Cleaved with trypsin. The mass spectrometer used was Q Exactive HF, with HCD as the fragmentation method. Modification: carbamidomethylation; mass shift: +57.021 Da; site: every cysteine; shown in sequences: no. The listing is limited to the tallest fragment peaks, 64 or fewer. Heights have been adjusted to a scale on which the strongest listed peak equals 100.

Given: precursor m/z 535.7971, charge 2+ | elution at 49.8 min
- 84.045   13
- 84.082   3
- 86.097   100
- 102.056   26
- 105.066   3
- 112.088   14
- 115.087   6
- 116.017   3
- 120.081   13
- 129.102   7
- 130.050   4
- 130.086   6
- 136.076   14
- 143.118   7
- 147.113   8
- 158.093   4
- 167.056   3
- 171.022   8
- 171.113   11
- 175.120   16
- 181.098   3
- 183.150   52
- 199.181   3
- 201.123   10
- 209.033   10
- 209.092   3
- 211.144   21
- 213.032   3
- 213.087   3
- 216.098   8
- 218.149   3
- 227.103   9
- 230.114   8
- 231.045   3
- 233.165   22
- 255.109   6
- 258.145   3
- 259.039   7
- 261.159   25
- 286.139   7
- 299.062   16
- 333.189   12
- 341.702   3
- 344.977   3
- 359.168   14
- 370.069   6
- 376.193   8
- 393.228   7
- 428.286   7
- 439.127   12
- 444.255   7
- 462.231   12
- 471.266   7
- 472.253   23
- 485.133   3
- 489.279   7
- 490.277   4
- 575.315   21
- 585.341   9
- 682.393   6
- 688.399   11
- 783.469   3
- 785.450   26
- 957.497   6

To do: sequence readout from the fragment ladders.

Precursor: m/z 535.7971; charge: 2+; neutral mass: 1069.580 Da.

y series, C-terminal end first, starting from the mass of water plus a proton (19.018):
y1 175.120: +156.102 = R
y3 333.189: +158.069 = a mass that would fit A + S, or G + T
y4 462.231: +129.042 = E
y5 575.315: +113.084 = L/I
y6 688.399: +113.084 = L/I
y7 785.450: +97.051 = P
y9 957.497: +172.047 = a mass that would fit D + G
From the last y ion up to MH+: 113.09 = L/I

Series: b; read from: N-terminus; start: a proton (1.007):
b2 171.113: +170.106 = a mass that would fit A + V, or G + L/I
b3 286.139: +115.026 = D

Given the precursor mass, the b ion at 171.113 and the y ion at 957.497 break bonds that are 57.02 apart: G

So far the sequence reads LGDPLLE{158.069}R, with masses in place of the unread parts. Read L as L or I.

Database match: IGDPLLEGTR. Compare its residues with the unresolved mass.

158.069 Da is GT, whose residues add up to 158.069.
Its calculated mass is 1069.577 Da, and the precursor gives 1069.580.

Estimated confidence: 99%
Fragment assignments:
imm L/I	86.097
y7	785.450
imm E	102.056
y5	575.315
y1	175.120
imm R-NH3	112.088
imm E-H2O	84.045
y4	462.231
y3	333.189
b2	171.113
y6	688.399
b3	286.139
y7 2+	393.228
a2	143.118
y9	957.497
y1-NH3	158.093
a3	258.145